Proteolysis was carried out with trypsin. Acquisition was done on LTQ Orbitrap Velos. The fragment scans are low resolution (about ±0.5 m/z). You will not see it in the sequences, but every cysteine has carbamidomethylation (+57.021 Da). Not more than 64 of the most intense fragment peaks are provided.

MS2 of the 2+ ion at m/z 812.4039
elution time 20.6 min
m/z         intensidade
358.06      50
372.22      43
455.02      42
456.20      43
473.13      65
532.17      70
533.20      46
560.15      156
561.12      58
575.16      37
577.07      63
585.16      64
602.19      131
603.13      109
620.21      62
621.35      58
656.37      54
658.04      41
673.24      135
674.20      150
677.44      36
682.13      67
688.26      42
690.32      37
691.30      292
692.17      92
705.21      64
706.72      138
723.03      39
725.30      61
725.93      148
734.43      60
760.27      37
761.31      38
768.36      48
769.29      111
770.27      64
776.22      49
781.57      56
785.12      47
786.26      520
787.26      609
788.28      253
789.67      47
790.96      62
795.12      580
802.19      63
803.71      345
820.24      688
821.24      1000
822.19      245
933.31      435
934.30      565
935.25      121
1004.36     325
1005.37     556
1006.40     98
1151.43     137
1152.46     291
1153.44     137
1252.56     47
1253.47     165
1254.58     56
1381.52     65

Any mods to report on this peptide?
No.

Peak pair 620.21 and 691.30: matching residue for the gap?
The match is alanine (A): gap 71.09, residue mass 71.04.

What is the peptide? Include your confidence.
VGSQTFALPYSDNPK, 99%

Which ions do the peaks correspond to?
y3 358.06
y5 560.15
y5 iso1 561.12
b6-H2O 602.19
b6 620.21
b7-H2O 673.24
b7-NH3 674.20
b7 691.30
b7 iso1 692.17
y6-H2O 705.21
y13^2+ 734.43
b8-H2O 786.26
b8-NH3 787.26
b8-NH3 iso1 788.28
y7-H2O 802.19
precursor-H2O^2+ 803.71
y7 820.24
y8 933.31
y9 1004.36
y10 or b11 1151.43
y11 1252.56